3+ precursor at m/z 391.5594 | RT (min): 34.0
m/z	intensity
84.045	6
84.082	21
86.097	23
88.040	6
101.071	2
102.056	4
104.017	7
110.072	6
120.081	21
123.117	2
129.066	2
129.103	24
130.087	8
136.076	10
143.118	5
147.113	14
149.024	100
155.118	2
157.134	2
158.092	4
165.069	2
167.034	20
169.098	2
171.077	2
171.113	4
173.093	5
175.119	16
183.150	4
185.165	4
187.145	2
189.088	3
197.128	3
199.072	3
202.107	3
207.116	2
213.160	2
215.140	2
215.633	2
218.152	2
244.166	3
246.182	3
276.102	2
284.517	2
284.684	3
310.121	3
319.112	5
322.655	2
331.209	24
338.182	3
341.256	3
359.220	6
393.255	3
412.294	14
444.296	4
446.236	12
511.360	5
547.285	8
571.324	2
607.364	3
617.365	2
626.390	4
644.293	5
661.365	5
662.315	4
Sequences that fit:
1. KLVAVDTDGVR - near certain, 99%
Calculated monoisotopic mass: 1171.6561 Da | Protein's organism: Ectocarpus siliculosus | Measured neutral mass: 1171.656 Da
Fragment assignments:
ion	m/z
y(3)	331.209
imm(L/I)	86.097
imm(K-17)	84.082
y(1)	175.119
b(4)	412.294
y(4)	446.236
y(5)	547.285
imm(D)	88.040
b(5)	511.360
y(6)	662.315
y(1)-17	158.092
b(6)	626.390
b(3)	341.256
y(6)-18^2	322.655

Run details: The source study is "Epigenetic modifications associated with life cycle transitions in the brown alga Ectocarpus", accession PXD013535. The sample was obtained from Ectocarpus siliculosus. Experimental condition: strain: Ec32; material: histones from isolated nuclei; extract: acid-extracted histones, SDS-PAGE gel band, protease digest. Proteins were proteolysed with trypsin. Instrument and fragmentation method: Q Exactive HF-X, HCD.